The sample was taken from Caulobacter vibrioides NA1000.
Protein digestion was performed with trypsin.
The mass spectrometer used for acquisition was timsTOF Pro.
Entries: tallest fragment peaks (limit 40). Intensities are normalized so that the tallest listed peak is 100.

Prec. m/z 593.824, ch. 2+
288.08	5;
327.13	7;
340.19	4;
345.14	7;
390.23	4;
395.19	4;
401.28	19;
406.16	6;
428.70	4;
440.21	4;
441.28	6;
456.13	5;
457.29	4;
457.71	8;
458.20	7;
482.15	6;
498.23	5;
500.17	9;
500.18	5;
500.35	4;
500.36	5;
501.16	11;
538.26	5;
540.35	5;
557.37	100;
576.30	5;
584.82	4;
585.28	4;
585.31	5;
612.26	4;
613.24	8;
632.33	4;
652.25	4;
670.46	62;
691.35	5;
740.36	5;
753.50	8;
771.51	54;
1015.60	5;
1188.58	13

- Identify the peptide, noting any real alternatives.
  GDDQTLGVLLR 0.99

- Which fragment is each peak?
  b(3) = 288.08, y(3) = 401.28, y(8)-H2O(2+) = 441.28, b(5)-NH3 = 500.17, y(4) = 500.36, y(5)-NH3 = 540.35, y(5) = 557.37, parent-H2O(2+) = 584.82, parent-NH3(2+) = 585.31, b(6)-H2O = 612.26, b(6)-NH3 = 613.24, y(6) = 670.46, y(7)-H2O = 753.50, y(7) = 771.51

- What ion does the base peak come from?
  m/z 557.37 is labelled y(5), which refers to the last 5 residues (GVLLR), charge 1+.

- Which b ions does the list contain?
  b3.

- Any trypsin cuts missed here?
  No, none.

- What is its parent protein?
  DUF2336 domain-containing protein (CCNA_02720, A0A0H3CBC6), residues 138 to 148.